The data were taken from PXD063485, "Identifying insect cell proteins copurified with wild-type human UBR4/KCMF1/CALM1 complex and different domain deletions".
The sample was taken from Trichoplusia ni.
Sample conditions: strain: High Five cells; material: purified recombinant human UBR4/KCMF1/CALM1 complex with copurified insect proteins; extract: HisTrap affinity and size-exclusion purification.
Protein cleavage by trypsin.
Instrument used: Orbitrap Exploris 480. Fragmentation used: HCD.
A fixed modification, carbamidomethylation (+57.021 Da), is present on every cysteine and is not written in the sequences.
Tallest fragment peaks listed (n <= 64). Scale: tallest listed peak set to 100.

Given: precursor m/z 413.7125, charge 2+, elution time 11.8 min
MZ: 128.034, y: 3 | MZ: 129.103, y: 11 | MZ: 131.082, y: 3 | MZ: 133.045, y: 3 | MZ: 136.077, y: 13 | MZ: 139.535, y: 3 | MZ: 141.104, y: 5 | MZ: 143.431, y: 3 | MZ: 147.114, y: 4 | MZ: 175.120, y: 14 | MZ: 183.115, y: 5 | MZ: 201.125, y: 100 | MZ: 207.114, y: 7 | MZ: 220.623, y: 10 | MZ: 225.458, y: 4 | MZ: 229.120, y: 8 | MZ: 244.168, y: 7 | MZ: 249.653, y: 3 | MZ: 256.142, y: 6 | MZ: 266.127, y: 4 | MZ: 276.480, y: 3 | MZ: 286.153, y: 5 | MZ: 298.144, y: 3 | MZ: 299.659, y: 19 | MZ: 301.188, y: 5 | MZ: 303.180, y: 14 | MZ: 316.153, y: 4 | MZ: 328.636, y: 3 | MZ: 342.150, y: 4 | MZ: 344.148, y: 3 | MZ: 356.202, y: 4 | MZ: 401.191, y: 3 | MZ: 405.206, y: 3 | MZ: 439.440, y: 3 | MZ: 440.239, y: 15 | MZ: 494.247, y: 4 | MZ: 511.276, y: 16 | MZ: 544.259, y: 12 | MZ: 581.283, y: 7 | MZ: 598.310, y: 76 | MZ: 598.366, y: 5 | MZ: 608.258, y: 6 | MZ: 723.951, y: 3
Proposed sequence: DLSAHQR, almost certain
Modifications: none | Calculated mass: 825.4093 Da | Precursor error: +1.4 ppm | Bonds covered: 6 of 6 | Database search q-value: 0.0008 | Measured neutral mass: 825.410 Da | Stretches of unproven order: none
Fragment matches: y1 = 175.120, a2 = 201.125, b2 = 229.120, y4++ = 256.142, int(HQ) = 266.127, y2-NH3 = 286.153, b3-H2O = 298.144, y5++ = 299.659, y2 = 303.180, b3 = 316.153, y6++ = 356.202, prec-NH3++ = 405.206, y3 = 440.239, y4-NH3 = 494.247, y4 = 511.276, y5-NH3 = 581.283, y5 = 598.310